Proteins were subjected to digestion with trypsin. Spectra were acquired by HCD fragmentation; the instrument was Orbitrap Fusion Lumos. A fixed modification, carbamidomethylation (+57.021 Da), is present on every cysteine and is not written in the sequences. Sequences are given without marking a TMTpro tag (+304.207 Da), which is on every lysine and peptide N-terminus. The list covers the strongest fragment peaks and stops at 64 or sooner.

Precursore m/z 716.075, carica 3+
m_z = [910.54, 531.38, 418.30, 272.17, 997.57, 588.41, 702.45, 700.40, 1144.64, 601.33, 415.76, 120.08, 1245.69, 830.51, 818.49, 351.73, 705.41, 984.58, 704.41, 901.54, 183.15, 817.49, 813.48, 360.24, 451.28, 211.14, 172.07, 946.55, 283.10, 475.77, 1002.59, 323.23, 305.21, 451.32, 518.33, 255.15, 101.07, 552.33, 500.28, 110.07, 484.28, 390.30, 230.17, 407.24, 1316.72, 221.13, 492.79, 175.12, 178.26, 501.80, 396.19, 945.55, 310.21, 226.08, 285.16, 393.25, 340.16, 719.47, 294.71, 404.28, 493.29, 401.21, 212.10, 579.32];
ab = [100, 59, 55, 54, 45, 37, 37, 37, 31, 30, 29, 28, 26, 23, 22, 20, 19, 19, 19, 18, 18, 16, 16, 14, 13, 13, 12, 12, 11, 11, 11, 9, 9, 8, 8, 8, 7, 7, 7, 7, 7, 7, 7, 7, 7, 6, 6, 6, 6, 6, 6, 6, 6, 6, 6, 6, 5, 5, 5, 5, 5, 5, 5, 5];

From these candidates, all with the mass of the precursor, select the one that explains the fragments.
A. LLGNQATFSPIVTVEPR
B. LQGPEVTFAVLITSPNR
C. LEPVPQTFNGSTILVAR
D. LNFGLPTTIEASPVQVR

Best fit: A
Matched fragment ions of the b and y series: 20 for A, 2 for B, 2 for C and 3 for D.

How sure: high
Peak annotations:
- 101.07: Q immonium
- 120.08: F immonium
- 172.07: int(GN)
- 175.12: y_1
- 183.15: int(PI-28)
- 211.14: int(PI)
- 255.15: y_2-17
- 272.17: y_2
- 285.16: int(LGN)
- 305.21: tag ion
- 310.21: int(PIV)
- 390.30: a_1
- 401.21: y_3
- 407.24: y_7(2+)
- 418.30: b_1
- 500.28: y_4
- 531.38: b_2
- 588.41: b_3
- 601.33: y_5
- 700.40: y_6
- 702.45: b_4
- 813.48: y_7
- 830.51: b_5
- 901.54: b_6
- 910.54: y_8
- 984.58: b_7-18
- 997.57: y_9
- 1002.59: b_7
- 1144.64: y_10
- 1245.69: y_11
- 1316.72: y_12